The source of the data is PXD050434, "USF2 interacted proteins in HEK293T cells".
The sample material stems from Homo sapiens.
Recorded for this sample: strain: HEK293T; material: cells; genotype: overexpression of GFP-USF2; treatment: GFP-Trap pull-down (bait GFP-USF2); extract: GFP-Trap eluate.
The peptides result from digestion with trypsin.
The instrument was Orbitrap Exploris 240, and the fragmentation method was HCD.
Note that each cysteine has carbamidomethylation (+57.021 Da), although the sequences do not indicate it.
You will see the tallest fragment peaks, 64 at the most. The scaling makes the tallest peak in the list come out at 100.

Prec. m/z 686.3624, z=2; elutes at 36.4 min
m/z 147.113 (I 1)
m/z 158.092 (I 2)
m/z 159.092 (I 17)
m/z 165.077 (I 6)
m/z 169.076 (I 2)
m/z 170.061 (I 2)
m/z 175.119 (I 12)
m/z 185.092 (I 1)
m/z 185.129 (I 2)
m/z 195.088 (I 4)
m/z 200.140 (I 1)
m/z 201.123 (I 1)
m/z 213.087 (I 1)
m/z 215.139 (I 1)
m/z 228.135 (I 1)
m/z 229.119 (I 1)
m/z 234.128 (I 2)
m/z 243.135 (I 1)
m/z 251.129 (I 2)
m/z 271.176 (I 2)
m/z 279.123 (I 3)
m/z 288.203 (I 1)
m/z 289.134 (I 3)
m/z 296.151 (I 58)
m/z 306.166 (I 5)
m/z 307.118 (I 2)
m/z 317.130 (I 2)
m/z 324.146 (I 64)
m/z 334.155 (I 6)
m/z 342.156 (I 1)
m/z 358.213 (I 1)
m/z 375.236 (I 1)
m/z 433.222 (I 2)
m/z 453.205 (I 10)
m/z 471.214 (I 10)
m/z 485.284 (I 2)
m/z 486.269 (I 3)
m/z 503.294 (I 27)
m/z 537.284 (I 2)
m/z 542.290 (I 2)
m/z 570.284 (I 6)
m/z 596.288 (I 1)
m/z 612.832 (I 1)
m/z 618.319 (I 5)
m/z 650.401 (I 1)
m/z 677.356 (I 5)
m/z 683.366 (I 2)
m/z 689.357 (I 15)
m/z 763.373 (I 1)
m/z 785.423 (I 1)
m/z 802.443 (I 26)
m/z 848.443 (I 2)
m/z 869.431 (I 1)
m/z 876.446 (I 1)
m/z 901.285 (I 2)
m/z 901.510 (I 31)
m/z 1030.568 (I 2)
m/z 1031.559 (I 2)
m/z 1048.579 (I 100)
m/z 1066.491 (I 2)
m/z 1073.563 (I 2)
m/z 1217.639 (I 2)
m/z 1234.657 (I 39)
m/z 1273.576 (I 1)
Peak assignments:
- y1, 175.119
- y2, 288.203
- y3, 375.236
- y4, 503.294
- y5, 618.319
- y6, 689.357
- y7, 802.443
- y8, 901.510
- y9, 1048.579
- y10, 1234.657
- b2, 324.146
- b3, 471.214
- b4, 570.284
- b5, 683.366
- b7, 869.431
- y1-NH3, 158.092
- y2-NH3, 271.176
- y3-NH3, 358.213
- y4-H2O, 485.284
- y4-NH3, 486.269
- y9-H2O, 1030.568
- y9-NH3, 1031.559
- y10-NH3, 1217.639
- b3-H2O, 453.205
- a2, 296.151
- a4, 542.290
- p-H2O++, 677.356
- int. LA, 185.129
- int. SL, 201.123
- int. WF, 334.155
- int. WFV, 433.222
- immonium W, 159.092
Shortlist:
  HWFVLADQSLR: confident
PTMs: none
Chemical formula: C64H94N18O16
Calculated monoisotopic mass: 1370.7095 Da
Mass error: +0.5 ppm
Intensity explained: 88%
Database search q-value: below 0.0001
Protein match: Myosin phosphatase Rho-interacting protein (MPRIP, Q6WCQ1)
Order taken from the database: none